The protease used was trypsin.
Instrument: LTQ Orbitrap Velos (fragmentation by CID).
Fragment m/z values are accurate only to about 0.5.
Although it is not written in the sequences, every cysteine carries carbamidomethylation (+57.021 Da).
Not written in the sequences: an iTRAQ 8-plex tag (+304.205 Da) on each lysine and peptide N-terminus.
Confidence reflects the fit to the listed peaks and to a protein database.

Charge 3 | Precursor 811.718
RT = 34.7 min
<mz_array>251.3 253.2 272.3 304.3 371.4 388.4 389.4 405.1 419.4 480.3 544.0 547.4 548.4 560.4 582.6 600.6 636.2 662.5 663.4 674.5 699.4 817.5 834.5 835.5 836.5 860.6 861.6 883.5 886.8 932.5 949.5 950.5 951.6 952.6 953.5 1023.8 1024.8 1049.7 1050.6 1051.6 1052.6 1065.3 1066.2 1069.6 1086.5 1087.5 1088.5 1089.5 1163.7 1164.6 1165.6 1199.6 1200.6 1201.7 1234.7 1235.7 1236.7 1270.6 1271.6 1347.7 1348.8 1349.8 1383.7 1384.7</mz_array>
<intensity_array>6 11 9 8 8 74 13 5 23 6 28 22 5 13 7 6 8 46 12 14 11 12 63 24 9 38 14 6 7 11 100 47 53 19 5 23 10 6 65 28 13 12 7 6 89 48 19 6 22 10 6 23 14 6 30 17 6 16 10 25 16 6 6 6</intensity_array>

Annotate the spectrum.
388.4 [y3]; 560.4 [y5]; 674.5 [y6]; 834.5 [y7]; 949.5 [y8]; 1086.5 [y9]; 544.0 [y9++]; 1199.6 [y10]; 600.6 [y10++]; 1270.6 [y11]; 636.2 [y11++]; 1383.7 [y12]; 886.8 [y15++]; 419.4 [b1]; 547.4 [b2]; 662.5 [b3]; 951.6 [b5]; 1050.6 [b6]; 1163.7 [b7]; 1234.7 [b8]; 1347.7 [b9]; 1023.8 [b15++]; 272.3 [y2-NH3]; 371.4 [y3-NH3]; 817.5 [y7-NH3]; 932.5 [y8-NH3]; 1069.6 [y9-NH3]; 389.4 [y3 M+1]; 548.4 [b2 M+1]; 663.4 [b3 M+1]; 835.5 [y7 M+1]; 950.5 [y8 M+1]; 952.6 [b5 M+1]; 1051.6 [b6 M+1]; 1087.5 [y9 M+1]; 1164.6 [b7 M+1]; 1200.6 [y10 M+1]; 1235.7 [b8 M+1]; 1271.6 [y11 M+1]; 1348.8 [b9 M+1]; 1384.7 [y12 M+1]

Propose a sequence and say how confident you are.
#1 NQDECVIALHDCNGDVNR, very likely

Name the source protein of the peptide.
Ubiquitin associated protein 2-like (Ubap2l, A0A8I5ZUK2, Rattus norvegicus), residues 64 to 81.